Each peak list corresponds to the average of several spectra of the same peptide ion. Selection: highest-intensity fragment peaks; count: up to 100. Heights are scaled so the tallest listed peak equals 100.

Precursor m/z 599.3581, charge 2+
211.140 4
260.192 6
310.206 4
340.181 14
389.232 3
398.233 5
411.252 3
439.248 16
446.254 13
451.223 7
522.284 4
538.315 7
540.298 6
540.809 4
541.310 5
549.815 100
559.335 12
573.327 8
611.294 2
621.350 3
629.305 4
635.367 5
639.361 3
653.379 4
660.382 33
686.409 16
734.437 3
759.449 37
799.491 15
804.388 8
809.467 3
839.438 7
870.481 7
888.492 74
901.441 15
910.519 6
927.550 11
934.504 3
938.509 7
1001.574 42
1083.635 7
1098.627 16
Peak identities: 549.815 y10²⁺, 888.492 y8, 1001.574 y9, 759.449 y7, 660.382 y6, 1098.627 y10, 439.248 b4, 340.181 int. PIE, 446.254 y4, 559.335 y5, 538.315 b5, 870.481 y8-H2O, 938.509 b9, 260.192 y2, 540.298 int. PIEVT, 910.519 a9, 541.310 y10-NH3²⁺, 211.140 int. PI, 540.809 y10-H2O²⁺, 653.379 int. PIEVTI, 310.206 b3, 809.467 b8, 639.361 b6, 411.252 a4, 389.232 y3, 621.350 b6-H2O, 734.437 b7-H2O
Possible sequences:
#1 VPIEVTIGELK 99%
Formula: C55H96N12O17 | Monoisotopic mass: 1196.7016 Da | Protein: IN2-2 protein (IN2-2, P49249) | Position in protein: 137-147 | Protein's organism: Zea mays

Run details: Sample: Zea mays. Fragmentation technique: CID.